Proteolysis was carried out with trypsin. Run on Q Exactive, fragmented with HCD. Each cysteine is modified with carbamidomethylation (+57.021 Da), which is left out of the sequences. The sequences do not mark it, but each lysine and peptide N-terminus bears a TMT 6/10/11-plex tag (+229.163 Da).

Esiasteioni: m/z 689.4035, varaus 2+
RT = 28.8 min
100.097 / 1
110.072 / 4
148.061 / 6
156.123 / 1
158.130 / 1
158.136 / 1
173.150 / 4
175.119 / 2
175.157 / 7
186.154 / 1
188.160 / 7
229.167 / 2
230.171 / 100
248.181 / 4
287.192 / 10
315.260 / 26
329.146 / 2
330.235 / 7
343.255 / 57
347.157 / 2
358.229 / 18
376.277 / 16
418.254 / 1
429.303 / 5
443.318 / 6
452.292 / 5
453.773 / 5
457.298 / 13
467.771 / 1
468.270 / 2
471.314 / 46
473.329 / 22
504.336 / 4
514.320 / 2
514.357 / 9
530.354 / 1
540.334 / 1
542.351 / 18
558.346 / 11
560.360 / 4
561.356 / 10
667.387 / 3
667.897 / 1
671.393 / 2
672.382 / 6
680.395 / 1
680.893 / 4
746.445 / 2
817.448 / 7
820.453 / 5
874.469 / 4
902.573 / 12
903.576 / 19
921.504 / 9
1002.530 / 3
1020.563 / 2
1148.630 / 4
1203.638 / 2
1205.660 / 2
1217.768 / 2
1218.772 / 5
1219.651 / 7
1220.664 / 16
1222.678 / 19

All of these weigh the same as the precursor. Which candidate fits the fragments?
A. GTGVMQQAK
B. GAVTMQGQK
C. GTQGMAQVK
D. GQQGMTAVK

The answer is GAVTMQGQK, option B. The b and y ion matches total 3 for A, 13 for B, 3 for C and 4 for D.

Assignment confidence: 99%
Ions assigned: 230.171 [cleaved tag], 358.229 [b2], 376.277 [y1], 457.298 [b3], 558.346 [b4], 287.192 [b1], 561.356 [y3], 921.504 [y6], 330.235 [a2], 817.448 [b6], 429.303 [a3], 820.453 [y5], 680.893 [p-NH3++], 504.336 [y2], 874.469 [b7], 1002.530 [b8], 1020.563 [y7], 540.334 [b4-H2O], 530.354 [a4], 680.395 [p-H2O++]